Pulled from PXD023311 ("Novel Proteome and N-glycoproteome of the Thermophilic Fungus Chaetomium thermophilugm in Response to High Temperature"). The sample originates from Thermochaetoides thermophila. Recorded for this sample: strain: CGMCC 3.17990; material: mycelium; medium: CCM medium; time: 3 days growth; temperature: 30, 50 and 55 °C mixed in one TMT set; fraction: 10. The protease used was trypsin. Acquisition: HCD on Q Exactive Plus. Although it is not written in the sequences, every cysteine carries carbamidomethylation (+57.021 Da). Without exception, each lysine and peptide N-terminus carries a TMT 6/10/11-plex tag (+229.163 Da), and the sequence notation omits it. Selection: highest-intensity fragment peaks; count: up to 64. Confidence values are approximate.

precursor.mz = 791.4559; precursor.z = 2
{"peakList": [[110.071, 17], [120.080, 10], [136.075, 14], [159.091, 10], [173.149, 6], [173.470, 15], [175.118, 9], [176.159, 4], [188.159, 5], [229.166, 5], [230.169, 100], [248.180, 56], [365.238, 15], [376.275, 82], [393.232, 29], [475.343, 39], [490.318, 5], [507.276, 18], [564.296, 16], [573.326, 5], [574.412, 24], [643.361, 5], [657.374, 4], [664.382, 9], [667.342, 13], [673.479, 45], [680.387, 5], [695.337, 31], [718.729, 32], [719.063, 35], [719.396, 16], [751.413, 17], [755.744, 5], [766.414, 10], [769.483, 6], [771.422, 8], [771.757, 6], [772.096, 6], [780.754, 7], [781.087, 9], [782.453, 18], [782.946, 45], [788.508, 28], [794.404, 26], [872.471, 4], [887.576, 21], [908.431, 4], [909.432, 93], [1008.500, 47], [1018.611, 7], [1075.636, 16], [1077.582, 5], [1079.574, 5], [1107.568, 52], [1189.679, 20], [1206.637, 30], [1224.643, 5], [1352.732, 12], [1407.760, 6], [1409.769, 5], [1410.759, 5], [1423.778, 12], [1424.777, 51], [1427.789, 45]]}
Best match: YNGMVDVVVK (0.99)
Molecular formula: C66[13C]8H122N14[15N]2O19S
Monoisotopic mass: 1580.9002 Da
Error: -1.9 ppm
Cleavages seen: 9 of 9
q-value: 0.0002
From protein: Putative mitochondrial 2-oxodicarboxylate carrier protein (CTHT_0042330, G0SAH7)
Protein positions: 144-153
Species: Chaetomium thermophilum
What each peak is: 230.169 is cleaved tag, 909.432 is b(6), 376.275 is y(1), 1107.568 is b(8), 1008.500 is b(7), 782.946 is parent-NH3 2+, 673.479 is y(4), 475.343 is y(2), 695.337 is b(4), 1206.637 is b(9), 393.232 is b(1), 788.508 is y(5), 794.404 is b(5), 574.412 is y(3), 887.576 is y(6), 1189.679 is y(9), 507.276 is b(2), 782.453 is parent-H2O 2+, 1075.636 is y(8), 564.296 is b(3), 365.238 is a(1), 136.075 is Y immonium, 667.342 is a(4), 766.414 is a(5), 1018.611 is y(7), 1079.574 is a(8)